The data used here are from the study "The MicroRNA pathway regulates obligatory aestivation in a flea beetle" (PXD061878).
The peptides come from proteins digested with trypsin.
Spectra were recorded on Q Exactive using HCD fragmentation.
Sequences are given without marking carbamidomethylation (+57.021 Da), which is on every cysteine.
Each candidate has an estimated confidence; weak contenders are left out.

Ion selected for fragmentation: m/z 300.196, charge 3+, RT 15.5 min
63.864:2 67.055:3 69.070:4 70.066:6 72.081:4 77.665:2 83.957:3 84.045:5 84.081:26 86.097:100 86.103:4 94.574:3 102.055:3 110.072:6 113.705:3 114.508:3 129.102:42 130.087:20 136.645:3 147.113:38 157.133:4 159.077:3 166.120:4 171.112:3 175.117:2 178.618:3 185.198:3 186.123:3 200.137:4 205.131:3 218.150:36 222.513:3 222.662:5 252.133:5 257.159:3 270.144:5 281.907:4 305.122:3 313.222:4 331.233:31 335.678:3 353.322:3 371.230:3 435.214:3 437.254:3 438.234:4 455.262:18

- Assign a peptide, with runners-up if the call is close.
  GKPTAIIAK [very likely, 95%]

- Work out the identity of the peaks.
    70.066 imm P
  84.081 imm K-17
  86.097 imm L/I
  129.102 y1-18
  130.087 y1-17
  147.113 y1
  166.120 y3^2+
  186.123 b2
  200.137 y2-18
  218.150 y2
  222.662 y4^2+
  252.133 PTA-18 internal
  270.144 PTA internal
  313.222 y3-18
  331.233 y3
  437.254 b5-18
  438.234 b5-17
  455.262 b5

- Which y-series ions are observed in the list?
  y1, y2, y3 and y4.

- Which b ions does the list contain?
  b2 and b5.

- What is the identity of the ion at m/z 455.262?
  The annotation at m/z 455.262 is b5, which stands for the first 5 residues (GKPTA), charge 1+.

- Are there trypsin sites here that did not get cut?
  None were missed.